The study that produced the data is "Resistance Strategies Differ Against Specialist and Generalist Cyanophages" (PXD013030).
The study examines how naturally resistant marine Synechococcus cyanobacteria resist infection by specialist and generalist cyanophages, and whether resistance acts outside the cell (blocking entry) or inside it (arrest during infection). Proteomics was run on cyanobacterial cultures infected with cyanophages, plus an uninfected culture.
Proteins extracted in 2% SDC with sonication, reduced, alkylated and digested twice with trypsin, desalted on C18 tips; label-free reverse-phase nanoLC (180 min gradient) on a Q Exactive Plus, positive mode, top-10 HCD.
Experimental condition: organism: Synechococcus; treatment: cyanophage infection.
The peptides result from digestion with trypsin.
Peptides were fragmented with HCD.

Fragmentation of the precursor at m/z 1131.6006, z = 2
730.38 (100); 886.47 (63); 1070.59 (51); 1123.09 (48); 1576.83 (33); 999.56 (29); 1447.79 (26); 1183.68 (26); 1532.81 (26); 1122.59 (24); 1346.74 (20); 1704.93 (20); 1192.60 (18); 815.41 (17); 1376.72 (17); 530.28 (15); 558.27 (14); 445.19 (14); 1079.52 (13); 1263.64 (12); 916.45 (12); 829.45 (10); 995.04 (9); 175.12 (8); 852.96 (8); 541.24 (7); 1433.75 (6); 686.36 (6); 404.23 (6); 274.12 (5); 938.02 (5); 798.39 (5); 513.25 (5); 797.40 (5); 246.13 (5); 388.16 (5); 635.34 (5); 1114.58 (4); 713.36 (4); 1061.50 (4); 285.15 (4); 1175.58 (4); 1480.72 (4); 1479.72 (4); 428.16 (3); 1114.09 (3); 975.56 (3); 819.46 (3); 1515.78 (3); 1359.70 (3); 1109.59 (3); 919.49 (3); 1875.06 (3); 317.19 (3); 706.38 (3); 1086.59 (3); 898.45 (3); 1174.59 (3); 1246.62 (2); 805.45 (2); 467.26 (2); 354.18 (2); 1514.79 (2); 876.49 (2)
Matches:
1. C(cam)LNGLKETYIALGVPTQSAAR (99%)
PTMs: carbamidomethylation on C1; Chemical formula: C98H164N28O31S; Theoretical neutral mass: 2261.1838 Da; Matched intensity: 93%; Bond coverage: 16 of 20; Residues whose order the peaks leave open: C1-L2, P15-Q17
Fragment annotation:
y1	175.12
a2	246.13
b2	274.12
internal LNG	285.15
y3	317.19
b3	388.16
y4	404.23
b4-17	428.16
b4	445.19
a5	530.28
b5-17	541.24
b5	558.27
b6	686.36
y7-17	713.36
y7	730.38
b7-18	797.40
b7-17	798.39
b7	815.41
y8	829.45
y16^2	852.96
y9	886.47
b8-18	898.45
b8	916.45
y18^2	938.02
y19^2	995.04
y10	999.56
b9-18	1061.50
y11	1070.59
b9	1079.52
prec-18^2	1122.59
prec-17^2	1123.09
b10-18	1174.59
b10-17	1175.58
y12	1183.68
b10	1192.60
b11	1263.64
y13	1346.74
b12-17	1359.70
b12	1376.72
b13	1433.75
y14	1447.79
b14-18	1514.79
b14-17	1515.78
b14	1532.81
y15	1576.83
y16	1704.93